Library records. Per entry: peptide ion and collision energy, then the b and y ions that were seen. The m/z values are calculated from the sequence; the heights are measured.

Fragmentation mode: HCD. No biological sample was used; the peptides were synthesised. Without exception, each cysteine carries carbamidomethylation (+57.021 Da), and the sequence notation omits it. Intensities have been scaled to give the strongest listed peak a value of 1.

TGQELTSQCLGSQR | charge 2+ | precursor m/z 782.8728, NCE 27
159.076;0.04 (b2)
175.119;0.05 (y1)
287.135;0.17 (b3)
303.178;0.06 (y2)
390.210;0.11 (y3)
416.178;0.29 (b4)
447.231;0.37 (y4)
529.262;0.21 (b5)
560.315;0.12 (y5)
630.309;0.10 (b6)
703.838;0.08 (y12²⁺)
717.341;0.03 (b7)
720.346;0.29 (y6)
732.349;0.01 (y13²⁺)
845.400;0.04 (b8)
848.404;0.23 (y7)
935.436;0.67 (y8)
1005.431;0.05 (b9)
1036.484;1.00 (y9)
1118.515;0.03 (b10)
1149.568;0.39 (y10)
1175.536;0.01 (b11)
1278.611;0.23 (y11)

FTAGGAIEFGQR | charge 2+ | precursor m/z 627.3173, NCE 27
175.119;0.07 (y1)
249.123;0.51 (b2)
303.178;0.02 (y2)
320.160;0.02 (b3)
360.199;0.18 (y3)
375.201;0.03 (y6²⁺)
377.182;0.05 (b4)
410.719;0.01 (y7²⁺)
434.203;0.04 (b5)
439.230;0.01 (y8²⁺)
467.741;0.03 (y9²⁺)
503.259;0.10 (y10²⁺)
505.241;0.09 (b6)
507.267;0.36 (y4)
553.783;0.07 (y11²⁺)
618.325;0.18 (b7)
636.310;0.60 (y5)
747.367;0.02 (b8)
749.394;0.49 (y6)
820.431;0.19 (y7)
877.453;0.30 (y8)
894.436;0.01 (b9)
934.474;0.74 (y9)
1005.511;1.00 (y10)
1106.559;0.10 (y11)

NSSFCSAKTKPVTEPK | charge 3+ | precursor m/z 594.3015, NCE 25
202.082;0.37 (b2)
244.166;0.38 (y2)
289.114;0.04 (b3)
335.692;0.11 (y6²⁺)
436.183;0.02 (b4)
593.346;0.06 (y11²⁺)
670.377;0.31 (y6)
673.361;0.23 (y12²⁺)
746.895;0.44 (y13²⁺)
769.369;0.25 (b14²⁺)
790.411;1.00 (y14²⁺)
833.927;0.25 (y15²⁺)
983.425;0.03 (b9)

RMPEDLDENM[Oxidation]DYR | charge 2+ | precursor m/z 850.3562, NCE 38
175.119;0.14 (y1)
288.149;0.04 (b2)
338.182;1.00 (y2)
629.271;0.19 (b5)
742.355;0.03 (b6)
857.382;0.13 (b7)
986.425;0.04 (b8)

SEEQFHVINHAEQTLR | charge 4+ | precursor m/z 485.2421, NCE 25
175.119;0.02 (y1)
217.082;0.26 (b2)
259.158;0.01 (y4²⁺)
288.203;0.01 (y2)
346.124;0.01 (b3)
359.198;0.01 (y6²⁺)
379.659;0.01 (b6²⁺)
389.251;0.03 (y3)
407.860;0.01 (b10³⁺)
427.728;0.05 (y7²⁺)
431.539;0.01 (b11³⁺)
439.906;0.04 (y11³⁺)
474.183;0.01 (b4)
474.553;0.01 (b12³⁺)
484.749;0.05 (y8²⁺)
485.735;0.16 (b8²⁺)
488.928;0.09 (y12³⁺)
517.309;0.06 (y4)
531.615;0.08 (y13³⁺)
541.291;0.07 (y9²⁺)
574.629;1.00 (y14³⁺)
590.825;0.12 (y10²⁺)
611.286;0.01 (b10²⁺)
617.643;0.26 (y15³⁺)
646.352;0.15 (y5)
659.355;0.11 (y11²⁺)
717.389;0.09 (y6)
732.889;0.10 (y12²⁺)
758.310;0.01 (b6)
796.918;0.01 (y13²⁺)
854.448;0.01 (y7)
968.491;0.01 (y8)
1081.575;0.01 (y9)
1084.506;0.01 (b9)

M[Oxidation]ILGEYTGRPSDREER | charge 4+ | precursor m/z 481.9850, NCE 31
175.119;0.10 (y1)
261.127;0.08 (b2)
295.156;0.10 (y4²⁺)
304.162;0.03 (y2)
374.211;0.03 (b3)
401.534;0.02 (y10³⁺)
444.712;0.03 (y7²⁺)
455.888;0.16 (y11³⁺)
498.903;0.04 (y12³⁺)
517.910;0.66 (y13³⁺)
541.259;0.01 (b14³⁺)
551.273;0.01 (y9²⁺)
555.604;1.00 (y14³⁺)
560.275;0.01 (b5)
584.274;0.02 (b15³⁺)
589.305;0.01 (y4)
593.299;0.16 (y15³⁺)
601.797;0.03 (y10²⁺)
683.329;0.04 (y11²⁺)
747.850;0.01 (y12²⁺)
776.361;0.06 (y13²⁺)
824.386;0.01 (b7)
832.903;0.01 (y14²⁺)